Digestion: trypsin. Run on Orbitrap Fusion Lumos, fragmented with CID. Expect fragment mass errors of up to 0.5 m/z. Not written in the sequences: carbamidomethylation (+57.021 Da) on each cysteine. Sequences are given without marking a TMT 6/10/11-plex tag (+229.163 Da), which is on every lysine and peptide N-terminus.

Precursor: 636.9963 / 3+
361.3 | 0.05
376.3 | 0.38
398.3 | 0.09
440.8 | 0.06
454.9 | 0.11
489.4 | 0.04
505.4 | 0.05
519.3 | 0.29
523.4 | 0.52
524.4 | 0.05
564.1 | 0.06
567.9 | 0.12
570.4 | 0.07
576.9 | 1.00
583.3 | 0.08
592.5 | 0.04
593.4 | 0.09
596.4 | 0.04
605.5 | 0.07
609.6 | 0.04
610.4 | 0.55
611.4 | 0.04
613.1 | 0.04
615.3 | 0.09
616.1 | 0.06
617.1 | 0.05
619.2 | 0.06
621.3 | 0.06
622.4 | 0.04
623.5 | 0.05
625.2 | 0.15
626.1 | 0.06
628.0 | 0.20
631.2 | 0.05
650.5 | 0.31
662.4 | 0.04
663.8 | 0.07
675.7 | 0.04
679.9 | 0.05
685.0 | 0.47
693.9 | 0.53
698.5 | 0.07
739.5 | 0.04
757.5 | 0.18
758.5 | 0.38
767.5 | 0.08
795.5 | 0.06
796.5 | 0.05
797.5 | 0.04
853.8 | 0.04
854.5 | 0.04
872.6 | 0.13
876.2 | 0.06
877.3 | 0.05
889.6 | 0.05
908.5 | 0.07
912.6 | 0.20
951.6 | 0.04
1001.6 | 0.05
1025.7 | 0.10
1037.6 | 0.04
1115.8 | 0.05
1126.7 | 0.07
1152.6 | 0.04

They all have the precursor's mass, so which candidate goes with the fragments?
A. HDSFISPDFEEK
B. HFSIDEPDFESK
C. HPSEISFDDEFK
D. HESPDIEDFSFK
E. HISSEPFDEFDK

Answer: D
Number of matched b and y ions: 3 for A, 7 for B, 7 for C, 21 for D and 6 for E.

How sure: 0.99
Annotation: 376.3 is y1 | 523.4 is y2 | 610.4 is y3 | 757.5 is y4 | 872.6 is y5 | 1001.6 is y6 | 615.3 is y8(2+) | 583.3 is b3 | 795.5 is b5 | 398.3 is b5(2+) | 908.5 is b6 | 454.9 is b6(2+) | 1037.6 is b7 | 519.3 is b7(2+) | 1152.6 is b8 | 576.9 is b8(2+) | 650.5 is b9(2+) | 693.9 is b10(2+) | 505.4 is y2-H2O | 592.5 is y3-H2O | 593.4 is y3-NH3 | 739.5 is y4-H2O | 662.4 is b4-H2O | 567.9 is b8-H2O(2+) | 685.0 is b10-H2O(2+) | 758.5 is b11-H2O(2+) | 524.4 is y2 M+1 | 611.4 is y3 M+1